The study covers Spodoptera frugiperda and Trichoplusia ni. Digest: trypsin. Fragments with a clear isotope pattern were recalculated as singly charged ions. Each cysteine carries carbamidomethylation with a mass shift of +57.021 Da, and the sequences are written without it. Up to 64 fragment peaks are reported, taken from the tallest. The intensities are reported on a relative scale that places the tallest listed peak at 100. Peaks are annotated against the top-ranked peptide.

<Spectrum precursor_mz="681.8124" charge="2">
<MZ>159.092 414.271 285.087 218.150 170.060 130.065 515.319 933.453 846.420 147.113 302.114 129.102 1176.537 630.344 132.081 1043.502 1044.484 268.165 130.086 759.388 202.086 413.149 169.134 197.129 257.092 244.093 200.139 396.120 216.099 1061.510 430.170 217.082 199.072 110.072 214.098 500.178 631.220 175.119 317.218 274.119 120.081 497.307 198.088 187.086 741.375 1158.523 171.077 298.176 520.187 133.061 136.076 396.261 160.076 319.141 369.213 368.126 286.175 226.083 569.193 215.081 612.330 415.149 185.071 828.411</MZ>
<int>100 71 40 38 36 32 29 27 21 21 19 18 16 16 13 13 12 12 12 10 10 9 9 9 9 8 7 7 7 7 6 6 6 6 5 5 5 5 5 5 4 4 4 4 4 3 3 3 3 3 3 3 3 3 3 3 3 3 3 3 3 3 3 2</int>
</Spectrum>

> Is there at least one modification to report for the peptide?
Nope.

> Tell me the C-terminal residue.
Lysine, i.e. K.

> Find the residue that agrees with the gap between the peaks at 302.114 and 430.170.
Observed difference: 128.056. Matching residue: glutamine (Q). Residue mass: 128.059.

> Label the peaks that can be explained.
y1 147.113; y2 218.150; y3 317.218; y4 414.271; y5 515.319; y6 630.344; y7 759.388; y8 846.420; y9 933.453; y10 1061.510; y11 1176.537; b2 302.114; b3 430.170; y1-H2O 129.102; y1-NH3 130.086; y2-H2O 200.139; y4-H2O 396.261; y5-H2O 497.307; y6-H2O 612.330; y7-H2O 741.375; y8-H2O 828.411; y10-H2O 1043.502; y10-NH3 1044.484; y11-H2O 1158.523; b3-NH3 413.149; b4-NH3 500.178; a2 274.119; int. PV-CO 169.134; int. PV 197.129; int. QS-H2O 198.088; int. SE-H2O 199.072; int. QS 216.099; int. SE 217.082; int. DQ 244.093; int. PVA 268.165; int. TPV 298.176; int. TPVA 369.213; immonium W 159.092

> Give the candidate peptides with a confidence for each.
WDQSSEDTPVAK
ID confidence: firm